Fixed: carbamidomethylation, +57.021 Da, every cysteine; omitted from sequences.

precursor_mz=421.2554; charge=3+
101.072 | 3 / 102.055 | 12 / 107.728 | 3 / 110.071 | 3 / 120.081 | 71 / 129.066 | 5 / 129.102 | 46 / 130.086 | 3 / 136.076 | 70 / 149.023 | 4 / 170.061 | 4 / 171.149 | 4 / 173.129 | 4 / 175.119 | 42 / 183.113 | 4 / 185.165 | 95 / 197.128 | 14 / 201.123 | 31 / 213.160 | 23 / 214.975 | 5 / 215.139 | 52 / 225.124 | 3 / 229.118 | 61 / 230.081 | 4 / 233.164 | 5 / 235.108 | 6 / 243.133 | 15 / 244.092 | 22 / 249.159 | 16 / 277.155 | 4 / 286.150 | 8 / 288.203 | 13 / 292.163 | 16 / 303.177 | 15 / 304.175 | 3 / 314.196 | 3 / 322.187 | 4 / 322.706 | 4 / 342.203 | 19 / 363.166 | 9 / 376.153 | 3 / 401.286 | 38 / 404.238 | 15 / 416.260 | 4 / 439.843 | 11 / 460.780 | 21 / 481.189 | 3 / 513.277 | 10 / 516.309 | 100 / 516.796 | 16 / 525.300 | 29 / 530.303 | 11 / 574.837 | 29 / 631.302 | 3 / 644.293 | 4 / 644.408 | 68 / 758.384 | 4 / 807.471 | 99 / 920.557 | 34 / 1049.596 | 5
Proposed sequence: IVQ[Deamidated]IYKDLLR
Confidence: high
Formula: C59H100N14O16
Monoisotopic mass: 1260.7442 Da
Matched intensity: 73%
Backbone bonds with an ion: 9 of 9
Protein match: Afamin (AFM, P43652)
Protein positions: 373-382
Organism: Homo sapiens
Measured neutral mass: 1260.744 Da
Peak identities: 136.076 is imm. Y, 175.119 is y1, 185.165 is a2, 201.123 is VQ[Deamidated]-28 internal, 213.160 is b2, 215.139 is Q[Deamidated]I-28 internal, 229.118 is VQ[Deamidated] internal, 243.133 is Q[Deamidated]I internal, 249.159 is IY-28 internal, 277.155 is IY internal, 288.203 is y2, 292.163 is YK internal, 314.196 is y5-17^2, 322.706 is y5^2, 342.203 is b3, 401.286 is y3, 404.238 is y6^2, 460.780 is y7^2, 516.309 is y4, 525.300 is y8^2, 574.837 is y9^2, 644.408 is y5, 807.471 is y6, 920.557 is y7, 1049.596 is y8

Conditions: The sample was prepared from Homo sapiens. Proteolysis: trypsin. Note that the instrument was Q Exactive HF.